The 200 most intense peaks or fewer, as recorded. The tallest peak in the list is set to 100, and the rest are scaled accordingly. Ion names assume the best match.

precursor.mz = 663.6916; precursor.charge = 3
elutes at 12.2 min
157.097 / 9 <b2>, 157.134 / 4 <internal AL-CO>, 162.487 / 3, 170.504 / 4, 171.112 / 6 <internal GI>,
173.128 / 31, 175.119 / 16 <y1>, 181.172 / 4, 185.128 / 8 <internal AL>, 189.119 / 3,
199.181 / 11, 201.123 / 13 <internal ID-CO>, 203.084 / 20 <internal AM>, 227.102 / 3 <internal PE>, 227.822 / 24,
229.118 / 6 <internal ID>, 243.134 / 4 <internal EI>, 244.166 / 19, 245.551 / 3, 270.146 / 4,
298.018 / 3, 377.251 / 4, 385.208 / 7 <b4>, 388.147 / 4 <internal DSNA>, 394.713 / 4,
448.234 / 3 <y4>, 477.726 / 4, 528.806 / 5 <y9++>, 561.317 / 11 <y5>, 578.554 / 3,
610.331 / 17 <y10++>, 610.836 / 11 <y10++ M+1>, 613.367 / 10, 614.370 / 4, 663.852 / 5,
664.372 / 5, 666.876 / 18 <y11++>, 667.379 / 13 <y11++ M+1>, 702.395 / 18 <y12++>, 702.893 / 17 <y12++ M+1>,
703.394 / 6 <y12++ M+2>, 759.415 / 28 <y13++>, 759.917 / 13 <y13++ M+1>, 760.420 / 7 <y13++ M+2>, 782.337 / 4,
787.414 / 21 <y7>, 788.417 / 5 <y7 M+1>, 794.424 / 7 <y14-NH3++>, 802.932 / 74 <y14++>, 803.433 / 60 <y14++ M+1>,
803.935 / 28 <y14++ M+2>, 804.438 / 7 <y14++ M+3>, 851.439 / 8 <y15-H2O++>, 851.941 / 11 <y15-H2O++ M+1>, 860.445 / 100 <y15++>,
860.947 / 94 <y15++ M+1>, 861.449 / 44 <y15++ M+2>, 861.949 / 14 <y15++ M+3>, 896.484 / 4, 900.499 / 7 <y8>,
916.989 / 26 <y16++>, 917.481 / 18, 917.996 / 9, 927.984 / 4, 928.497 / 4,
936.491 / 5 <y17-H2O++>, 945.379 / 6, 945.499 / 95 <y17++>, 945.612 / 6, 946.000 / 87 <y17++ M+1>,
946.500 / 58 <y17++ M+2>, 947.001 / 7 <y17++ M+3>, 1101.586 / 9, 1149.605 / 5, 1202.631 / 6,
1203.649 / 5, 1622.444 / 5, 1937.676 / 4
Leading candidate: VGIDSNALYRLPEIAAMR
Confidence: 99%
Formula: C87H145N25O26S
Monoisotopic mass: 1988.0513 Da
Explained intensity: 81%
Bond coverage: 14 of 17
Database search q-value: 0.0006
Measured neutral mass: 1988.053 Da

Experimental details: Digested with trypsin. Recorded on Orbitrap Exploris 240.